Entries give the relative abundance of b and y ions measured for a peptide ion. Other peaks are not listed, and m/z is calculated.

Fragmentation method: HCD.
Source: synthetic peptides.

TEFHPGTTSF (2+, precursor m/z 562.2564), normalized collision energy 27
166.086 1.00 y1
231.098 0.16 b2
253.118 0.33 y2
515.225 0.14 b4
609.288 0.27 y6
612.278 0.11 b5
770.347 0.07 b7
871.394 0.13 b8
893.415 0.29 y8
958.427 0.59 b9

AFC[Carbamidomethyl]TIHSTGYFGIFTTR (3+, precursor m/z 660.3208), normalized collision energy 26
175.119 0.02 y1
219.113 0.14 b2
262.645 0.05 y4++
276.167 0.04 y2
319.187 0.05 y5++
377.214 0.19 y3
379.143 0.05 b3
421.232 0.11 y7++
480.191 0.01 b4
488.221 0.01 b9++
524.283 0.88 y4
569.753 0.06 b10++
637.367 0.22 y5
643.287 0.04 b11++
671.798 0.07 b12++
693.844 0.13 y12++
694.388 1.00 y6
728.340 0.02 b13++
730.334 0.04 b6
750.386 0.04 y13++
800.910 0.16 y14++
817.366 0.03 b7
841.457 0.37 y7
880.925 0.89 y15++
918.414 0.02 b8
954.459 0.05 y16++
975.435 0.18 b9
1004.520 0.03 y8
1061.542 0.08 y9
1138.499 0.42 b10
1162.589 0.03 y10
1249.621 0.06 y11
1285.567 0.04 b11
1342.589 0.17 b12

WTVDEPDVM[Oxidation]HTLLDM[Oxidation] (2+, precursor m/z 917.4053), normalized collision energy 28
166.053 0.84 y1
281.080 0.64 y2
288.134 0.59 b2
387.203 0.04 b3
394.164 0.25 y3
502.230 0.29 b4
507.248 0.04 y4
602.273 0.25 y10++
631.272 0.28 b5
745.355 0.12 y6
773.842 0.07 y13++
824.366 0.05 y14++
892.390 0.15 y7
942.420 0.06 b8
991.459 0.11 y8
1106.486 0.05 y9
1203.538 1.00 y10
1332.581 0.14 y11
1440.646 0.10 b12
1447.608 0.25 y12
1546.676 0.16 y13

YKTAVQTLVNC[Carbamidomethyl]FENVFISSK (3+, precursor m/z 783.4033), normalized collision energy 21
147.113 0.05 y1
234.145 0.20 y2
292.166 0.14 b2
321.177 1.00 y3
393.213 0.02 b3
396.716 0.07 b7++
397.724 0.03 y7++
434.261 0.27 y4
453.258 0.22 b8++
462.245 0.03 y8++
464.250 0.05 b4
502.792 0.20 b9++
535.779 0.10 y9++
559.814 0.16 b10++
563.319 0.30 b5
581.329 0.57 y5
615.795 0.28 y10++
639.829 0.31 b11++
672.816 0.57 y11++
680.398 0.15 y6
691.377 0.24 b6
713.363 0.15 b12++
722.350 0.23 y12++
777.885 0.12 b13++
778.893 0.18 y13++
792.425 0.18 b7
794.441 0.46 y7
829.416 0.18 y14++
834.906 0.14 b14++
884.440 0.26 b15++
893.446 0.20 y15++
905.509 0.39 b8
923.483 0.54 y8
942.980 0.05 y16++
957.975 0.11 b16++
1004.578 0.38 b9
1014.517 0.15 b17++
1058.033 0.03 b18++
1070.552 0.43 y9
1093.070 0.02 y19++
1118.620 0.12 b10
1230.582 0.24 y10
1278.651 0.04 b11
1344.625 0.40 y11
1443.694 0.08 y12

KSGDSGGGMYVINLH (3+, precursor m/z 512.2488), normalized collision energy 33
137.081 0.06 b3++
156.077 1.00 y1
216.134 0.01 b2
248.648 0.01 y4++
266.622 0.01 b6++
269.161 0.20 y2
273.156 0.01 b3
298.182 0.02 y5++
323.643 0.01 b8++
379.713 0.01 y6++
383.204 0.20 y3
388.183 0.02 b4
496.288 0.37 y4
532.236 0.02 b6
589.258 0.02 b7
595.356 0.19 y5
646.279 0.27 b8
758.420 0.09 y6
777.320 0.26 b9
940.383 0.09 b10
1039.451 0.01 b11